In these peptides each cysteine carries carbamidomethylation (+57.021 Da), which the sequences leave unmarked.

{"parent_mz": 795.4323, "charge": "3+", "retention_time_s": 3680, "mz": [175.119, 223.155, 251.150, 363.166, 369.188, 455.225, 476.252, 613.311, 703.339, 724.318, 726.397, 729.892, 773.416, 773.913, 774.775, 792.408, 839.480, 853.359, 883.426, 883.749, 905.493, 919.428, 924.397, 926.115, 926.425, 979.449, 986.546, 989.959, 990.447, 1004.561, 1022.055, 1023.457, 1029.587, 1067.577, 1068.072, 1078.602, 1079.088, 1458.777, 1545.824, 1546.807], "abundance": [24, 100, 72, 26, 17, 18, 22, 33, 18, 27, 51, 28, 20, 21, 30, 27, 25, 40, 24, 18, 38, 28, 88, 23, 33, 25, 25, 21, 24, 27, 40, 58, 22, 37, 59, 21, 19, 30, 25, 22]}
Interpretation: HIYAQIISPDGGKVLASASTLDK 90%
Modified residues: none; Molecular formula: C106H174N28O34; Monoisotopic mass: 2383.2747 Da; Mass error: +0.1 ppm; Share of listed intensity explained: 52%; Order not shown by the fragments: H1-I2, Y3-Q5, P9-K13, A16-K23
Marked peaks: 223.16 -> a2 | 251.15 -> b2 | 1068.07 -> y21²⁺ isotope | 726.40 -> b6 | 905.49 -> y9 | 1067.58 -> y21²⁺ | 613.31 -> b5 | 1458.78 -> y15 | 729.89 -> y15²⁺ | 1004.56 -> y10 | 792.41 -> y8 | 363.17 -> internal YAQ | 1545.82 -> y16 | 839.48 -> b7 | 986.55 -> y10-H2O | 476.25 -> internal IYAQ | 773.91 -> y16²⁺ isotope | 773.42 -> y16²⁺ | 455.23 -> internal PDGGK
Likely interfering peptide: GIYGNRIAALKGAVDKGDTAAIVAEQNCFR/4 at m/z 795.42, with 175.12 -> y1 | 724.32 -> y5 | 853.36 -> y6 | 924.40 -> y7 | 1029.59 -> b10

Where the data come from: The digesting enzyme was trypsin. Measured on Q Exactive HF-X (HCD).